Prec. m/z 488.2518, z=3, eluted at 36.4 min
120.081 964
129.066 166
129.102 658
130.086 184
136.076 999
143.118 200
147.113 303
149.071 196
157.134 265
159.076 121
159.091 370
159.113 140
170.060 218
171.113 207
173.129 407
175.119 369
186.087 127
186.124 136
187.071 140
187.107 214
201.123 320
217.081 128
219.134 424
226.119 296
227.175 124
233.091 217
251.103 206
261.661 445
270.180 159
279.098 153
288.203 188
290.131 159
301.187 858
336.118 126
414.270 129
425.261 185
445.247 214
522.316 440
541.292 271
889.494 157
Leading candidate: ALPQTWEDPHLR
Probability: 0.65
Observed mass: 1461.734 Da
Peaks accounted for: 157.134 a2; 159.091 imm(W); 175.119 y1; 261.661 y4^2+; 288.203 y2; 425.261 y3; 522.316 y4

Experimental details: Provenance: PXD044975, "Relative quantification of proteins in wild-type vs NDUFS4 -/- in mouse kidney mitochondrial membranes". This one is from Mus musculus. Experimental condition: material: kidney mitochondrial membranes; genotype: Ndufs4 knockout (-/-); health: Leigh syndrome model; time: age 4-5 weeks. Enzyme used for proteolysis: trypsin. Instrument used: Q Exactive HF. Fragmentation used: HCD.